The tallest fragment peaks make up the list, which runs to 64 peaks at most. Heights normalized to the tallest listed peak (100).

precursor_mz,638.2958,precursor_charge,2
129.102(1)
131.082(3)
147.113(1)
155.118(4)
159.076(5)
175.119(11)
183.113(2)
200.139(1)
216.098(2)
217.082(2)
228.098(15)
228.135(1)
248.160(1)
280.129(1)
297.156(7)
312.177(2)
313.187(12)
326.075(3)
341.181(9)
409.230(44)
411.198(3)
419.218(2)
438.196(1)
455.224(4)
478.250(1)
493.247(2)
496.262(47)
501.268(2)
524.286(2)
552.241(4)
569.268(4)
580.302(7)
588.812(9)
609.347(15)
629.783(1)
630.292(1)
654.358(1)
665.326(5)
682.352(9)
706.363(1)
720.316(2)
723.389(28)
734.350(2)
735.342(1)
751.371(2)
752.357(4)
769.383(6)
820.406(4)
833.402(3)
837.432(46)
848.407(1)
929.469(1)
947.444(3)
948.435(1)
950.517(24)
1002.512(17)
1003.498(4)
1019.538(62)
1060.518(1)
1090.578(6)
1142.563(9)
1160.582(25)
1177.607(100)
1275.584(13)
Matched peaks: 175.119 is y1 | 312.177 is y2 | 409.230 is y3 | 496.262 is y4 | 609.347 is y5 | 723.389 is y6 | 837.432 is y7 | 419.218 is y7++ | 950.517 is y8 | 159.076 is b2 | 326.075 is b3 | 478.250 is y4-H2O | 706.363 is y6-NH3 | 820.406 is y7-NH3 | 1019.538 is y9-H3PO4 | 1090.578 is y10-H3PO4 | 228.098 is b3-H3PO4 | 341.181 is b4-H3PO4 | 455.224 is b5-H3PO4 | 569.268 is b6-H3PO4 | 682.352 is b7-H3PO4 | 769.383 is b8-H3PO4 | 1003.498 is b10-H3PO4 | 131.082 is a2 | 629.783 is prec-NH3++ | 1275.584 is prec | 200.139 is int(LN-CO) | 228.135 is int(LN)
Candidate: SAS[Phospho]LNNLSPHR (prob. 0.98)
Formula: C49H83N18O20P
Error: +0.1 ppm
Explained intensity: 60%
Bond coverage: 9 of 10
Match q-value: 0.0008
From protein: Cyclin-like domain-containing protein (A0A913WRV7)
Position in protein: 317-327
Observed mass: 1274.577 Da

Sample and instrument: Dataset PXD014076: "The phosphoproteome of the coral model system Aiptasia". Species of origin: Exaiptasia diaphana. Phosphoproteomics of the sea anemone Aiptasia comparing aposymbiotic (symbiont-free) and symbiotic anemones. Sample details: material: whole anemones; extract: TiO2 phosphopeptide enrichment after high pH fractionation. The proteins underwent trypsin digestion. The peak lists were processed by MaxQuant, which moves fragments of known charge to their 1+ m/z.